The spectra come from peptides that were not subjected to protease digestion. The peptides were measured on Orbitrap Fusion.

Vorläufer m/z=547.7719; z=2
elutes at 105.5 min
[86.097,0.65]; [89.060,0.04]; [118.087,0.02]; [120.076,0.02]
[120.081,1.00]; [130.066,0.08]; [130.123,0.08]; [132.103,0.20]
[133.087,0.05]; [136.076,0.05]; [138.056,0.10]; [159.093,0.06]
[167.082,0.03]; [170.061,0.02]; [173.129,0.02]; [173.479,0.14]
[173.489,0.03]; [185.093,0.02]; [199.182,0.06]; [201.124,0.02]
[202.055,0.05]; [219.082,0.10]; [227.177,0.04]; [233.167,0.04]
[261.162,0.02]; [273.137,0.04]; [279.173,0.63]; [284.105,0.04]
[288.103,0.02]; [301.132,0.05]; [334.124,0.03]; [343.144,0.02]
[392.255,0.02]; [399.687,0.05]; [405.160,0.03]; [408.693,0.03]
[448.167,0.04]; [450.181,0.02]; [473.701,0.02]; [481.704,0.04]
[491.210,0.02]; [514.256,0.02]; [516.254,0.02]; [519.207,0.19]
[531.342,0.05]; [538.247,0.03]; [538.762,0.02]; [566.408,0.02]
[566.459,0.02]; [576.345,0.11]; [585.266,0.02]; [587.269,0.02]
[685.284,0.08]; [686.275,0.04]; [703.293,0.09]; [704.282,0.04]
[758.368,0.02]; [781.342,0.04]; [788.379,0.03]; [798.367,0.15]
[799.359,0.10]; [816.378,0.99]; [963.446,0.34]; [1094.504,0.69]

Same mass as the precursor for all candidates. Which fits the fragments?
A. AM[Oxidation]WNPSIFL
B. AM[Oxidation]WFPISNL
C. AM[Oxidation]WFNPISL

AM[Oxidation]WNPSIFL, listed as A. Matched b and y ions: 10 for A, 4 for B and 4 for C.

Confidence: very high, 99%
Peak assignments:
- imm(F), 120.081
- b7+, 816.378
- imm(L/I), 86.097
- y2+, 279.173
- b8+, 963.446
- y1+, 132.103
- b4+, 519.207
- b7-H2O+, 798.367
- y5+, 576.345
- b7-NH3+, 799.359
- b2+, 219.082
- b6+, 703.293
- b6-H2O+, 685.284
- imm(W), 159.093
- int WN, 301.132
- int M[Oxidation]WN, 448.167
- int WN-CO, 273.137
- a7+, 788.379
- int M[Oxidation]W, 334.124
- int PS-H2O, 167.082
- b3+, 405.160
- y3+, 392.255
- y2-H2O+, 261.162
- a4+, 491.210
- int SI-CO, 173.129
- int SI, 201.124
- int PS, 185.093